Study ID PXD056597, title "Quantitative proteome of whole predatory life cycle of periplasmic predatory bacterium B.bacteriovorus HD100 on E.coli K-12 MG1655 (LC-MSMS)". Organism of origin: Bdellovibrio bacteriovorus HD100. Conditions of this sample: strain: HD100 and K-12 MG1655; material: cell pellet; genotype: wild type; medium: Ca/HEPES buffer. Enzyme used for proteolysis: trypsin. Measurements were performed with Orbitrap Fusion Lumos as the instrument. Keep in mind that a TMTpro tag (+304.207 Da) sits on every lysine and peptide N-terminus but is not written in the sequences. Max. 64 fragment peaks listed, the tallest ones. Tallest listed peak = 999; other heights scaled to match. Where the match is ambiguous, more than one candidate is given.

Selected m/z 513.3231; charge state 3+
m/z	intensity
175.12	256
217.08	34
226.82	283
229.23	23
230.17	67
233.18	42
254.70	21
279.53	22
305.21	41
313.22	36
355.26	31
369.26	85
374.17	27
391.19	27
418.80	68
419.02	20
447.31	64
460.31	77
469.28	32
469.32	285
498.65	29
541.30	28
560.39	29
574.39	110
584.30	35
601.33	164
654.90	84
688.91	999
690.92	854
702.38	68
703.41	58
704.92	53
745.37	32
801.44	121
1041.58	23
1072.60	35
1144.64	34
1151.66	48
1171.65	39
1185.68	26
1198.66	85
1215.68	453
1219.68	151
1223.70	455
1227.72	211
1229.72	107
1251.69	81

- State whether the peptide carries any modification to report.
  No, none to report.

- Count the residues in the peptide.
  A total of 8 residues.

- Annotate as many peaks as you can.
  175.12 is y1 +R, 391.19 is y3 +SE, 601.33 is y5 +PI, 702.38 is y6 +T, 801.44 is y7 +V, 369.26 is b1++ +K, 418.80 is b2++ +V, 469.32 is b3++ +T, 574.39 is b5++ +PI, 374.17 is y3-NH3, 584.30 is y5-NH3, 460.31 is b3-H2O++, 305.21 is intact tag

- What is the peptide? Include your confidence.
  KVTPISER (99%)

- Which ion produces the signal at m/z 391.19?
  The peak at m/z 391.19 belongs to y3, i.e. the last 3 residues (SER), charge 1+.

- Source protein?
  Citrate synthase (cit, Q6MK98), residues 380 to 387.